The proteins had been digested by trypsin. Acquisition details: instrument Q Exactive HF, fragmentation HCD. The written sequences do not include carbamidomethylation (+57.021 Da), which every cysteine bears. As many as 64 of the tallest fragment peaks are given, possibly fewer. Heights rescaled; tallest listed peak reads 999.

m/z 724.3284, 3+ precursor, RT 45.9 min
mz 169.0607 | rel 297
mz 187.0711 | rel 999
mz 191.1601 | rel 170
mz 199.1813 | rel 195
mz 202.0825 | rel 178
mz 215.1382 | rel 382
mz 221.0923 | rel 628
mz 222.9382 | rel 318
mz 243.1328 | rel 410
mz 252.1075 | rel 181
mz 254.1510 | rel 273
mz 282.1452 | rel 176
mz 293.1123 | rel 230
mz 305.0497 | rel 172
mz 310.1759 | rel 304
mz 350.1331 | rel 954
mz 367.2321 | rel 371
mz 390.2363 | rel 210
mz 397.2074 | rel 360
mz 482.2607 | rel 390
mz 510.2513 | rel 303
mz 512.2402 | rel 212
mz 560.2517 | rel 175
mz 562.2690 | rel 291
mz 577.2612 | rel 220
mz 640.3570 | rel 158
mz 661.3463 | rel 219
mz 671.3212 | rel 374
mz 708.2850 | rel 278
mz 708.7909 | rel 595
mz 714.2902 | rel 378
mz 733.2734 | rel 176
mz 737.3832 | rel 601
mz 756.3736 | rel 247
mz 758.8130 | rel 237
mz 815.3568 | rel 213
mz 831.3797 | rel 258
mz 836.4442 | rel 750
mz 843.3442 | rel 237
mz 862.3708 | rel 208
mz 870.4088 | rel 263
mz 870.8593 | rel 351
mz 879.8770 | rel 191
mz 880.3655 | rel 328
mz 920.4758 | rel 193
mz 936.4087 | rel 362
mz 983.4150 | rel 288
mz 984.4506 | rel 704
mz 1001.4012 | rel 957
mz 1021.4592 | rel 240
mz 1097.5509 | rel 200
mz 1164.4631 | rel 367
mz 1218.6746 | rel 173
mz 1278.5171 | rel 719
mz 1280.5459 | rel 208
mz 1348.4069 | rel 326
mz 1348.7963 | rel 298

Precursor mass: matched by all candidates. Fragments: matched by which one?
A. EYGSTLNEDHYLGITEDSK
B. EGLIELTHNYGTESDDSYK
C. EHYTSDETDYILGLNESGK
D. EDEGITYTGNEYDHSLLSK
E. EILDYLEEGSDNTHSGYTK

B
Compare the matched b and y ions: 3 for A, 15 for B, 2 for C, 1 for D and 2 for E.

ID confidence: firm, 99%
Interpreted peaks:
169.0607	b2-H2O
187.0711	b2
282.1452	b3-H2O
310.1759	y2
397.2074	y3
512.2402	y4
708.2850	y12^2+
714.2902	y6
758.8130	y13^2+
815.3568	y14^2+
843.3442	y7
870.8593	y15-H2O^2+
879.8770	y15^2+
936.4087	y16^2+
984.4506	y17-NH3^2+
1001.4012	y9
1021.4592	y18^2+
1164.4631	y10
1278.5171	y11